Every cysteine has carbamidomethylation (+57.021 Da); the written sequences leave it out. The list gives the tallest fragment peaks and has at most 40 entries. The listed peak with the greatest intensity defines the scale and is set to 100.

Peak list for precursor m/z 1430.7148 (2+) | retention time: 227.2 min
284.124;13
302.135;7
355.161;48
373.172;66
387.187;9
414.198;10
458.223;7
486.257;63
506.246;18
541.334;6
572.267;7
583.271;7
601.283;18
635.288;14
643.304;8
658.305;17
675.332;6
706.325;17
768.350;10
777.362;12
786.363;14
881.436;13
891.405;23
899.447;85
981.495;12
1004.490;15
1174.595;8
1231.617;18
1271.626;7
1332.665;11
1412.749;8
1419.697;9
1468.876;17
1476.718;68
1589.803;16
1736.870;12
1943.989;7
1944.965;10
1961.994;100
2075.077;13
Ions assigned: 506.246 y4, 635.288 y5 +E, 706.325 y6 +A, 777.362 y7 +A, 891.405 y8 +N, 1004.490 y9 +L, 1174.595 y11 +GL, 1231.617 y12 +G, 1332.665 y13 +T, 1419.697 y14 +S, 1476.718 y15 +G, 1589.803 y16 +I, 1736.870 y17 +F, 1961.994 y19 +PQ, 981.495 y19^2+, 2075.077 y20 +L, 1271.626 b12, 387.187 y3-H2O, 1944.965 y19-NH3, 284.124 AET-H2O internal, 302.135 AET internal, 373.172 AAET internal
Possible identities:
- (+43.01)-TASALNGQLPQFIGSTGGLLNAAETEEK - uncertain

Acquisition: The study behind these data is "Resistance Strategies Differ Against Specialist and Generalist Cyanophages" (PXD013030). Recorded for this sample: organism: Synechococcus; treatment: cyanophage infection. Digestion protease: trypsin. Fragmentation by HCD; spectra measured on Q Exactive.